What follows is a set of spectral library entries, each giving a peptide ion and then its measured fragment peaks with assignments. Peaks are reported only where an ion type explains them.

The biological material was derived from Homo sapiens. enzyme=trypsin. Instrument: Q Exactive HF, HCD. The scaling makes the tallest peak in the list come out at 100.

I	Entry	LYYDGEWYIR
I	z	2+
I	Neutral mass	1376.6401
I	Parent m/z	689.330
136.076,100.0 immonium Y
175.119,27.9 y1
249.160,65.1 a2
277.155,21.7 b2
637.352,14.6 y4
823.410,39.4 y6
938.439,31.2 y7
1101.500,63.5 y8
1264.553,12.0 y9
Estimated probability: 99%

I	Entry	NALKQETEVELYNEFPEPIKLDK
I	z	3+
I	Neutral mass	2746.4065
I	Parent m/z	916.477
120.081,34.4 immonium F
129.102,51.1 y1-H2O
130.087,15.6 y1-NH3
136.076,47.1 immonium Y
147.113,29.5 y1
158.092,19.3 a2
186.088,28.0 b2
244.093,16.6 int. NE
262.141,13.6 y2
299.170,28.0 b3
470.281,15.1 y8++
503.319,13.8 y4
507.267,17.5 b9++
571.788,36.7 b10++
713.461,34.5 y6
831.410,30.3 b14++
908.468,18.6 y15-H2O++
914.454,24.8 b8
939.551,100.0 y8
1013.522,55.2 b9
1086.630,36.4 y9
1142.566,36.8 b10
1215.661,13.9 y10
1243.625,12.8 b21++
1255.657,28.5 b11
1329.704,26.6 y11
1330.708,30.4 y11 isotope
1492.775,18.4 y12
Estimated probability: 99%

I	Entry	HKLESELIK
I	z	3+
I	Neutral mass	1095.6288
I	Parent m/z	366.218
129.102,100.0 y1-H2O
130.086,66.0 y1-NH3
147.113,94.9 y1
260.197,47.5 y2
353.680,14.2 b6-H2O++
360.212,17.9 precursor-H2O+++
362.685,13.1 b6++
373.282,11.4 y3
419.229,14.4 b7++
589.353,14.0 y5
724.364,23.5 b6
837.448,18.0 b7
Estimated probability: 95%

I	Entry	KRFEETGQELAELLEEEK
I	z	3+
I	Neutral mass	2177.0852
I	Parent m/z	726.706
120.081,40.5 immonium F
129.102,57.9 y1-H2O
130.086,25.6 y1-NH3
147.113,41.4 y1
258.144,18.5 y2-H2O
405.197,17.7 y3
488.740,16.3 b8++
534.241,27.7 y4
553.265,61.5 b9++
609.814,25.1 b10++
647.326,36.1 y5
690.355,20.5 b5
709.854,22.2 b12++
760.410,34.7 y6
848.428,18.8 b7
889.450,44.5 y7
960.489,100.0 y8
976.484,26.9 b8
1073.575,28.4 y9
1105.528,21.0 b9
1202.624,19.3 y10
Estimated probability: 99%